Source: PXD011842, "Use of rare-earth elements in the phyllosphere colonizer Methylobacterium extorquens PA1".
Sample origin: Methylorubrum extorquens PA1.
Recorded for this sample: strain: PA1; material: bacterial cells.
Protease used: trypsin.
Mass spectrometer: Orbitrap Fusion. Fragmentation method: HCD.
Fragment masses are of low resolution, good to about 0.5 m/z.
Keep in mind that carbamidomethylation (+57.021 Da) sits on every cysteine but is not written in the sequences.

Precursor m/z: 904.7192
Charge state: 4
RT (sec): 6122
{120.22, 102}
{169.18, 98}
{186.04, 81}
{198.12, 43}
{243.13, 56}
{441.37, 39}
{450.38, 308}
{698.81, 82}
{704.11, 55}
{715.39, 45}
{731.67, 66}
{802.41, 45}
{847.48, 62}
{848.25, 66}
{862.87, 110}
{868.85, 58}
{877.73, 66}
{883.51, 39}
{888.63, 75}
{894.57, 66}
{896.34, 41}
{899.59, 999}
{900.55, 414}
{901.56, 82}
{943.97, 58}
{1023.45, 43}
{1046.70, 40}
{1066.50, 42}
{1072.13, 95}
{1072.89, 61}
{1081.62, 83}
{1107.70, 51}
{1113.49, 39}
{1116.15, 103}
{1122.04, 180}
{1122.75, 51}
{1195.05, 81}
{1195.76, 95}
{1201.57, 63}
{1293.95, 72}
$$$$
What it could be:
1) GQGIANPIGYFHHIPWPAADVFNTLPASNELLR 0.90
Molecular formula: C168H247N45O45; Precursor mass error: +1.5 ppm; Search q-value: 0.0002; Protein match: Trehalose-6-phosphate synthase (otsA, A0A1S1P7S5); Protein's organism: Methylorubrum extorquens
Peak identities: immonium F (120.22); b2-NH3 (169.18); b2 (186.04); b3 (243.13); y8^2 (450.38); y6 (731.67); y7 (802.41); y8 (899.59); b20^2 (1072.13); b21^2 (1122.04); b22^2 (1195.05); b24-H2O^2 (1293.95)